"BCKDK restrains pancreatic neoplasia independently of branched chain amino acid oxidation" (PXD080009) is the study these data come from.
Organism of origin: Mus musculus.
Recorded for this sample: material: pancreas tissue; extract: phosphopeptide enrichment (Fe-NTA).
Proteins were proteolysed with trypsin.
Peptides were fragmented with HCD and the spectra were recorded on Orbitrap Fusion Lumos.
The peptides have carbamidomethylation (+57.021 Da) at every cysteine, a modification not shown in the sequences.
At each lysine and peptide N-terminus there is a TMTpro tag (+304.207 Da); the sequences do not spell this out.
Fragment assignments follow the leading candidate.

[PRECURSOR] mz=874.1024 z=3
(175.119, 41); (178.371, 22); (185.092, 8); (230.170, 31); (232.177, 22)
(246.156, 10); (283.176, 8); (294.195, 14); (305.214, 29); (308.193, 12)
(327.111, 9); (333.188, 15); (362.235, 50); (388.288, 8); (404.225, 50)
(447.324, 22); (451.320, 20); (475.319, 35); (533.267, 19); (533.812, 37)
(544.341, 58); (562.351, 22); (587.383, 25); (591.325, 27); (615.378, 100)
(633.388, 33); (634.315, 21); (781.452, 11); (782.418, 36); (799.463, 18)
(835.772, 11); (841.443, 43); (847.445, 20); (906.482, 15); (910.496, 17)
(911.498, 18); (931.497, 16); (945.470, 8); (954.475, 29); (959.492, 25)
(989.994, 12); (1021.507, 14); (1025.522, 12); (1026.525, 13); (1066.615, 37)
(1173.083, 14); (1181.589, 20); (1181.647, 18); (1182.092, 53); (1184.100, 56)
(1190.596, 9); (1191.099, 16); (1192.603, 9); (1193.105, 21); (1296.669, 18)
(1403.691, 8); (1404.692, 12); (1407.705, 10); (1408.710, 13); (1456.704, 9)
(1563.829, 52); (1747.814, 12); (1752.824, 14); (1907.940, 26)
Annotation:
y1	175.119
y2	246.156
y3	333.188
y4	404.225
y5	533.267
y6	634.315
y7	1066.615
y7^2	533.812
y8	1181.647
y8^2	591.325
y9	1296.669
y12	1563.829
y12^2	782.418
b1	362.235
b2	475.319
b3	562.351
b4	633.388
y15-H3PO4^2	945.470
b3-H2O	544.341
b4-H2O	615.378
b6-H3PO4	799.463
b7-H3PO4	959.492
b12-H3PO4	1456.704
a2	447.324
parent-H3PO4^3	841.443
intact tag	305.214
Assignment: GLSAPS[+79.9663]CPGLDDKTEASAR [leaning] / GLS[+79.9663]APSCPGLDDKTEASAR [doubtful]
Localization is not certain.
Species: Mus musculus
Precursor neutral mass: 2619.285 Da